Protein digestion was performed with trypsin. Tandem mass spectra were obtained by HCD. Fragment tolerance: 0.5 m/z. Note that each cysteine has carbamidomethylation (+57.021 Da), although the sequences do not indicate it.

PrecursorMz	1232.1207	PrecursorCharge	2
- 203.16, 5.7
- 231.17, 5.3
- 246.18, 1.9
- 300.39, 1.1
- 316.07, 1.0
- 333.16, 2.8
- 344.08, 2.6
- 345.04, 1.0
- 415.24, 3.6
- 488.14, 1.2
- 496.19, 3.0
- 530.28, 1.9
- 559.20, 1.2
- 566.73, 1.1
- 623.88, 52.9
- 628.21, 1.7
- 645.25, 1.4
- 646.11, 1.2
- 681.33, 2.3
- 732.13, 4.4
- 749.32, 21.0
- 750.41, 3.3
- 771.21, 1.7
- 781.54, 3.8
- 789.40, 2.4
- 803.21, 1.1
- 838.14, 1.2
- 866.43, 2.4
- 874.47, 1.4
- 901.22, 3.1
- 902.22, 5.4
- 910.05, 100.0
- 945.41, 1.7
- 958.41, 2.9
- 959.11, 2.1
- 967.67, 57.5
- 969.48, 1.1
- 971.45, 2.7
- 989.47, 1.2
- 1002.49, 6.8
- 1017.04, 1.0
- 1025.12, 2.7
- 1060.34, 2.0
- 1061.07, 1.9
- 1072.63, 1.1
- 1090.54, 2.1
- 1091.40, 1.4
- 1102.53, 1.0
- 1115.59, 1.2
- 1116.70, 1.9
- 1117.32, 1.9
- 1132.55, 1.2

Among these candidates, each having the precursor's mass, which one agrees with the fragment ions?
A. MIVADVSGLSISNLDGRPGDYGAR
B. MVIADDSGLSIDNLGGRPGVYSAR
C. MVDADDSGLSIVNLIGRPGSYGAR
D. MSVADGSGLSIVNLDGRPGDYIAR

Choice B (MVIADDSGLSIDNLGGRPGVYSAR).

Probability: 99%
Explained peaks: 910.05 is y18²⁺; 967.67 is y19²⁺; 623.88 is y12²⁺; 749.32 is y7; 1002.49 is y10-NH3; 203.16 is a2; 902.22 is b9; 231.17 is b2; 732.13 is b7; 781.54 is y15²⁺; 415.24 is b4; 750.41 is y7 isotope; 496.19 is y4; 958.41 is y19-H2O²⁺; 333.16 is y3; 1025.12 is y20²⁺; 971.45 is b10-H2O; 344.08 is b3; 789.40 is b8; 866.43 is y17²⁺; 681.33 is y13²⁺